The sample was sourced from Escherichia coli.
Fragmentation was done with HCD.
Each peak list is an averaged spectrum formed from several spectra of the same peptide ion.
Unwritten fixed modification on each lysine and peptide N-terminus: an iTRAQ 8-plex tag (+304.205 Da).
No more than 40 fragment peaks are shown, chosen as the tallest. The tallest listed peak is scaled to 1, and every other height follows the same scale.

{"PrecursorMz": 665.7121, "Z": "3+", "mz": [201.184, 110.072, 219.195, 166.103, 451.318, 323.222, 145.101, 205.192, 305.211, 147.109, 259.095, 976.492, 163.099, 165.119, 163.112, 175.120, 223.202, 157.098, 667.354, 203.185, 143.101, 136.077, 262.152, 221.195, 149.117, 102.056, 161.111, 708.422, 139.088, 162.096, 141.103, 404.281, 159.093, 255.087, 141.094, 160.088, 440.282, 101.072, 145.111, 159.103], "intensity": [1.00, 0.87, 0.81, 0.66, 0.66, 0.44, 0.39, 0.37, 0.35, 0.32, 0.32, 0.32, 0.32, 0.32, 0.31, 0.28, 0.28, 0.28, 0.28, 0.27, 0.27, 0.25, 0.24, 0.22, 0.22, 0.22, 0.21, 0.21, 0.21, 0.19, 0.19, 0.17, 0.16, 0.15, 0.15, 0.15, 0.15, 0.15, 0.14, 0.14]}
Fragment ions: y(1) = 451.318; y(4) = 708.422; b(7) = 976.492; immonium E = 102.056; intact tag = 305.211
Sequence: GLEAGDEVVIGEAK
Conf.: tentative